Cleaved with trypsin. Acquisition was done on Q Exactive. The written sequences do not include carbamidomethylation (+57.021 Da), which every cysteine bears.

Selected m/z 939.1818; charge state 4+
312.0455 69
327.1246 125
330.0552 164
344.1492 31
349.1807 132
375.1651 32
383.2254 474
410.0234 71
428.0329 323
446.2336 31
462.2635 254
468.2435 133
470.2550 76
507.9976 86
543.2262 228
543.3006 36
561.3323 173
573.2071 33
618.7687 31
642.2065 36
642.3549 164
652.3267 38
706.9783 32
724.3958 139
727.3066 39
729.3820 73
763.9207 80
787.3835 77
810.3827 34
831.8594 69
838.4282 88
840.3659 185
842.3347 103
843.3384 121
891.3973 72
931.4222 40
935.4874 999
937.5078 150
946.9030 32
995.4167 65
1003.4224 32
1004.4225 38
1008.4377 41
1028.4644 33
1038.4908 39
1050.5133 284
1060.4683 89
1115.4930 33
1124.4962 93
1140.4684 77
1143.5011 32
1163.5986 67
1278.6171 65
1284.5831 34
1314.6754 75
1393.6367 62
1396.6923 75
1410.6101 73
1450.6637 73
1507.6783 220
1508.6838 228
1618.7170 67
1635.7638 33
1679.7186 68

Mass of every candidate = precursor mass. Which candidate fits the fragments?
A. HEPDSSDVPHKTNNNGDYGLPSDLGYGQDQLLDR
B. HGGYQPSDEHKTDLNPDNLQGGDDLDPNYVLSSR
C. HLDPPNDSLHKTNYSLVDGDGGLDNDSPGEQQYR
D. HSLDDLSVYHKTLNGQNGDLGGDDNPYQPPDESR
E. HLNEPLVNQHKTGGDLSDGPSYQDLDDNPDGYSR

Option B. Matched b and y ions per candidate: 2 for A, 22 for B, 0 for C, 1 for D and 1 for E.

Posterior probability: 0.99
Annotated peaks: int NPD (327.1246), y3 (349.1807), int PNY (375.1651), y4 (462.2635), y8(2+) (468.2435), b5 (543.2262), y5 (561.3323), b11(2+) (618.7687), b19(3+) (706.9783), y6 (724.3958), b7 (727.3066), b15-NH3(2+) (831.8594), y7 (838.4282), b15(2+) (840.3659), b8 (842.3347), y8 (935.4874), b18(2+) (1003.4224), y9 (1050.5133), b20-NH3(2+) (1115.4930), b21-H2O(2+) (1143.5011), y10 (1163.5986), y11 (1278.6171), y12 (1393.6367), y13 (1450.6637), y14 (1507.6783), y14 13C (1508.6838), y15-NH3 (1618.7170), y15 (1635.7638), b15 (1679.7186)